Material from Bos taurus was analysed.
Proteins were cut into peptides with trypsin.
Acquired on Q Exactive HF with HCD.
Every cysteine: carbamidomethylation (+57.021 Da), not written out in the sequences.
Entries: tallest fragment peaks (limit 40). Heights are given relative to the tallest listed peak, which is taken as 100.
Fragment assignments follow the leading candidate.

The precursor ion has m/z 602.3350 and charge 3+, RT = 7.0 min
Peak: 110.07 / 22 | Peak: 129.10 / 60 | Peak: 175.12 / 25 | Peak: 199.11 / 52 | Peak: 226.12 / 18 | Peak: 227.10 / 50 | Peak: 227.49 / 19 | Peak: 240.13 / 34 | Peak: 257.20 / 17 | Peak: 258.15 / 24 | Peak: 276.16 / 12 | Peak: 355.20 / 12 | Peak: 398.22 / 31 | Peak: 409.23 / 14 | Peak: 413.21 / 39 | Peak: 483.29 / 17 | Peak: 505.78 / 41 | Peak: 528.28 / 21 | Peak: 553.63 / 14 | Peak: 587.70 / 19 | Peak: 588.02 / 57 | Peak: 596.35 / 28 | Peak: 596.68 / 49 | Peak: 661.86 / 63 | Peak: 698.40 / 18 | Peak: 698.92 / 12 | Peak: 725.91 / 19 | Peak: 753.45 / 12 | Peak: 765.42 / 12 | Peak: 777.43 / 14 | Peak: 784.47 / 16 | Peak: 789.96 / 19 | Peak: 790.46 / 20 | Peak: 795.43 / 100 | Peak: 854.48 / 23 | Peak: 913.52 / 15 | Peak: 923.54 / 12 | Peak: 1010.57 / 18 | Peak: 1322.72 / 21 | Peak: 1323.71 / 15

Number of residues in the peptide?
The peptide is 16 residues long.

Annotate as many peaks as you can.
110.07 [imm(H)], 129.10 [y1-H2O], 199.11 [a2], 227.10 [b2], 257.20 [int. KK], 258.15 [y2-H2O], 276.16 [y2], 355.20 [b3], 398.22 [b7^2], 413.21 [y3], 483.29 [b4], 505.78 [b9^2], 528.28 [int. PQSSK], 661.86 [y12^2], 725.91 [y13^2], 765.42 [b14^2], 777.43 [b7-H2O], 789.96 [y14^2], 790.46 [y14^2 13C], 795.43 [b7], 854.48 [y15^2], 923.54 [y8], 1010.57 [b9], 1322.72 [y12]

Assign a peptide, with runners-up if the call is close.
  PEKKPQSSKPSVVHEK (very strong)

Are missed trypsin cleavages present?
1 (after K3).